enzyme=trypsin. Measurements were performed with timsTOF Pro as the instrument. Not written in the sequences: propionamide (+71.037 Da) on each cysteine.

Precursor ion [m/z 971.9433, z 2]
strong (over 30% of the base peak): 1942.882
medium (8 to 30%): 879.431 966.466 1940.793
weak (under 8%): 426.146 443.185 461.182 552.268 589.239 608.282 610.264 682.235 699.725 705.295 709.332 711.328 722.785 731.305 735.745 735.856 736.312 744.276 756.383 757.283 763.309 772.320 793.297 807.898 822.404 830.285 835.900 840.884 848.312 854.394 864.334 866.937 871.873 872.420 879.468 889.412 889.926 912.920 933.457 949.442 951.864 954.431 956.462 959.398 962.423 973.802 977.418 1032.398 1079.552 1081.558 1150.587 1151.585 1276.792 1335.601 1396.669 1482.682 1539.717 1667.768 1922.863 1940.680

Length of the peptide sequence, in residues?
A total of 18 residues.

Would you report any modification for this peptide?
The answer is no.

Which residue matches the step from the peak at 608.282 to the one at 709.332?
Here the gap is 101.050, a match for threonine (T) with its residue mass of 101.048.

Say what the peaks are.
1942.882 (prec+); 966.466 (y9+); 879.431 (y8+); 1667.768 (y16+); 709.332 (y6+); 864.334 (b8+); 977.418 (b9+); 1079.552 (y10+); 793.297 (b7+); 949.442 (y9-NH3+); 1151.585 (y11+ isotope); 822.404 (y7+); 1150.587 (y11+); 1482.682 (y14+); 461.182 (b4+); 959.398 (b9-H2O+); 608.282 (y5+); 1335.601 (b13+); 1539.717 (y15+)

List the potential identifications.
{"TCQGSCAALSGLTGCTTR": "firm"}

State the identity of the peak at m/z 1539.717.
The peak at m/z 1539.717 is y15+: the last 15 residues (GSCAALSGLTGCTTR), charge 1+.

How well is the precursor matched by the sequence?
The mass error is +0.7 ppm, as the calculated m/z is 971.9426.

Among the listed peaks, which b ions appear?
b4, b7, b8, b9 and b13.

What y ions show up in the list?
y5, y6, y7, y8, y9, y10, y11, y14, y15 and y16.